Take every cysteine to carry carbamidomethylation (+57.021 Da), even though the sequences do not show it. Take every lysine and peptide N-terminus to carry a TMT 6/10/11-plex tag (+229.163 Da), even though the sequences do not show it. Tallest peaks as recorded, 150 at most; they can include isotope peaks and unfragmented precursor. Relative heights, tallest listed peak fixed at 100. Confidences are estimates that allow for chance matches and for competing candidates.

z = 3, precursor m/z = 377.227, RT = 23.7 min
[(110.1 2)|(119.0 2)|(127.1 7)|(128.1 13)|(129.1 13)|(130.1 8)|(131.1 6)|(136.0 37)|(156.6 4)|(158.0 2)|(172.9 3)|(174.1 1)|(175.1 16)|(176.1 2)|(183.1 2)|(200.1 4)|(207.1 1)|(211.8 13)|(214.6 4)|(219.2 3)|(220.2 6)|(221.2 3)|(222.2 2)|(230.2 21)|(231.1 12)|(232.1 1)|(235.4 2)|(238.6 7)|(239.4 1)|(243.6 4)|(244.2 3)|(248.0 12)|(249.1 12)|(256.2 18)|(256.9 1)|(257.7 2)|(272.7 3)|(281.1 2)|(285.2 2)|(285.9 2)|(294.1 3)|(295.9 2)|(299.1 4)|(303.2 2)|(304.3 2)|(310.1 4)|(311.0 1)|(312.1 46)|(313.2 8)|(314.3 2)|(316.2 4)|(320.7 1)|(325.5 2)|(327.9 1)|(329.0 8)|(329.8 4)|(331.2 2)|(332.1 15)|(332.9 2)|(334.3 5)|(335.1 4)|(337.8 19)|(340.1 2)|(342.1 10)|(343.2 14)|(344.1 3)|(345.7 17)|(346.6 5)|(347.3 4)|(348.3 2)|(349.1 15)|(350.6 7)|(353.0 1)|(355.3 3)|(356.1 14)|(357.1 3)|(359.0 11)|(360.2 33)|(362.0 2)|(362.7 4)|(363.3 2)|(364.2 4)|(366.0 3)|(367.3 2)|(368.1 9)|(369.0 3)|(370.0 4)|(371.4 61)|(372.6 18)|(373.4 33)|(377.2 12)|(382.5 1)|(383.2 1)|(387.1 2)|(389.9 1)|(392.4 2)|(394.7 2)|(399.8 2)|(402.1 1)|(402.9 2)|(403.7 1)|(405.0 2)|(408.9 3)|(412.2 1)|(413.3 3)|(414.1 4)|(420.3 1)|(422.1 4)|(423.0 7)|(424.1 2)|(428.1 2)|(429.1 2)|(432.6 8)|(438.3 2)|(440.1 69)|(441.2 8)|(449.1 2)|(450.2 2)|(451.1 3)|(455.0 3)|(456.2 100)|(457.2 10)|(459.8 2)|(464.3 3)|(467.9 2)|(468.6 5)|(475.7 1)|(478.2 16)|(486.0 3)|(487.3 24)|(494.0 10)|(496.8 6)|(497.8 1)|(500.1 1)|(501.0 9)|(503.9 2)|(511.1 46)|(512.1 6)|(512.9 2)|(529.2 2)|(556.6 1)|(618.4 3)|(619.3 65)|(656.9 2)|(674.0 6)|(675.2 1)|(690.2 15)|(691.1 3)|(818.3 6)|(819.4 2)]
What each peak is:
m/z 136.0: imm(Y)
m/z 175.1: y1
m/z 256.2: y4++
m/z 312.1: y2
m/z 337.8: y5++
m/z 343.2: b1
m/z 345.7: b4++
m/z 371.4: parent-H2O+++
m/z 440.1: y3
m/z 441.2: y3 M+1
m/z 456.2: b2
m/z 457.2: b2 M+1
m/z 478.2: b6++
m/z 511.1: y4
m/z 512.1: y4 M+1
m/z 619.3: b3
m/z 690.2: b4
m/z 691.1: b4 M+1
m/z 818.3: b5
m/z 819.4: b5 M+1
Peptide call: LIYAQHR
Confidence in the match: 0.99
Elemental formula: C49[13C]4H85N14[15N]O12; Calculated mass: 1128.6607 Da; Backbone bonds with an ion: 6 of 6; Protein's organism: Mus musculus; Measured neutral mass: 1128.659 Da

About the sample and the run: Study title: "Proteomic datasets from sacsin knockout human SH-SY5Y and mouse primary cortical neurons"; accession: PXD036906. The biological source of the sample is Mus musculus. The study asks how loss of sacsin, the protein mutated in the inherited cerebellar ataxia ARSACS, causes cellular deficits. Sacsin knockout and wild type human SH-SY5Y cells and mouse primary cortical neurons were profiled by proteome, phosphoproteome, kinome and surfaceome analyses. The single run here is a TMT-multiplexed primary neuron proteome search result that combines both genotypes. The digest was prepared with trypsin. Fragmentation method: CID. Expect fragment mass errors of up to 0.5 m/z.